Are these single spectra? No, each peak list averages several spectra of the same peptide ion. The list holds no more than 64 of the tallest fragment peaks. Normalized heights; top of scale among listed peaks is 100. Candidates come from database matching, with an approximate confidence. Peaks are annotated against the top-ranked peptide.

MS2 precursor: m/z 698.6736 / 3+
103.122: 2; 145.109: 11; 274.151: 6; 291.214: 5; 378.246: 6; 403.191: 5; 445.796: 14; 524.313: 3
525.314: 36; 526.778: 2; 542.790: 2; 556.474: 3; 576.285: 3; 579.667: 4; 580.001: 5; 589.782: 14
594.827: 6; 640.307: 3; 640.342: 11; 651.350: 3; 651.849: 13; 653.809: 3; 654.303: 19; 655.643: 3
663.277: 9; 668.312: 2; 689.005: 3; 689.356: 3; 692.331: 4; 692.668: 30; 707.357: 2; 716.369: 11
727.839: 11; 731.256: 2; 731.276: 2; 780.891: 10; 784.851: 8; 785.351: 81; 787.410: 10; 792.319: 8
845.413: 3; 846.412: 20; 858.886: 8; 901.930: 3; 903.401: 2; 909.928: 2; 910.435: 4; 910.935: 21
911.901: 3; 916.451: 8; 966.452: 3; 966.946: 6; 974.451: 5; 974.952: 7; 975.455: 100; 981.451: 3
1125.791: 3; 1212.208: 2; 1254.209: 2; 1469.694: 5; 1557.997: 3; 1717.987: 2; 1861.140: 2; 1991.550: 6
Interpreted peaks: 145.109 tag ion, 274.151 b1, 291.214 y1, 378.246 y2, 403.191 b2, 525.314 y3, 589.782 b7 2+, 594.827 y7 2+, 640.342 y4, 651.849 y8 2+, 654.303 b8 2+, 663.277 b4, 692.668 parent-H2O 3+, 716.369 y9 2+, 727.839 b9 2+, 780.891 y10 2+, 785.351 b10 2+, 787.410 y5, 792.319 b5, 846.412 y11 2+, 858.886 b11 2+, 901.930 y12-H2O 2+, 910.935 y12 2+, 916.451 y6
Peptide candidates:
- (itraq4)-EEMEENK(itraq4)EFDFSK(itraq4)	99%
Mods: an iTRAQ 4-plex tag on the N-terminus, an iTRAQ 4-plex tag on K7 and an iTRAQ 4-plex tag on K13 | Intensity explained: 60% | Cleavages seen: 12 of 12 | Residues the ladder does not order: none

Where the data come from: This sample is of Plasmodium falciparum origin. Ion dissociation was performed by HCD.